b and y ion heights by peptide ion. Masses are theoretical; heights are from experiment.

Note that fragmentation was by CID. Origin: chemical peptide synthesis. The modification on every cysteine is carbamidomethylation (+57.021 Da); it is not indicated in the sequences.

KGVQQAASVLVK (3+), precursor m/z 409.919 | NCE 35
143.100	1	b3 2+
147.113	6	y1
180.136	1	y3 2+
186.124	1	b2
207.129	4	b4 2+
229.670	2	y4 2+
246.181	6	y2
271.158	48	b5 2+
273.186	6	y5 2+
285.192	5	b3
306.677	100	b6 2+
308.705	13	y6 2+
342.195	54	b7 2+
344.224	9	y7 2+
359.265	17	y3
385.711	12	b8 2+
408.253	1	y8 2+
413.251	5	b4
435.246	5	b9 2+
458.334	13	y4
472.282	2	y9 2+
491.788	12	b10 2+
521.816	4	y10 2+
541.309	64	b5
541.322	64	b11 2+
545.366	67	y5
550.327	4	y11 2+
612.346	21	b6
616.403	91	y6
683.383	5	b7
687.440	19	y7
770.416	1	b8
815.499	1	y8
869.484	1	b9
943.557	1	y9
982.568	1	b10

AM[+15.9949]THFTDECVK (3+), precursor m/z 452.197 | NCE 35
147.113	2	y1
219.080	10	b2
229.097	2	b4 2+
246.181	1	y2
268.131	1	y4 2+
302.631	6	b5 2+
320.127	1	b3
325.644	2	y5 2+
353.155	7	b6 2+
376.168	2	y6 2+
406.212	8	y3
410.668	18	b7 2+
449.702	1	y7 2+
457.186	10	b4
475.190	2	b8 2+
518.232	9	y8 2+
535.254	18	y4
555.205	2	b9 2+
568.756	100	y9 2+
604.255	3	b5
642.273	72	y10 2+
650.281	34	y5
705.302	1	b6
751.329	22	y6
820.329	1	b7
898.398	11	y7
949.372	1	b8
1035.456	1	y8
1109.403	1	b9
1136.504	1	y9

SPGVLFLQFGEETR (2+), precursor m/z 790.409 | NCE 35
242.114	5	b3
276.167	9	y2
341.182	16	b4
405.209	9	y3
433.704	1	y7 2+
454.266	19	b5
534.252	13	y4
563.780	2	y9 2+
591.273	44	y5
601.334	18	b6
620.322	3	y10 2+
669.856	2	y11 2+
698.367	7	y12 2+
714.419	26	b7
738.342	64	y6
746.893	12	y13 2+
842.477	24	b8
866.400	71	y7
979.484	70	y8
989.545	22	b9
1046.567	9	b10
1126.553	100	y9
1175.609	8	b11
1239.637	86	y10
1304.652	10	b12
1338.705	3	y11
1395.727	7	y12
1405.700	6	b13
1492.779	1	y13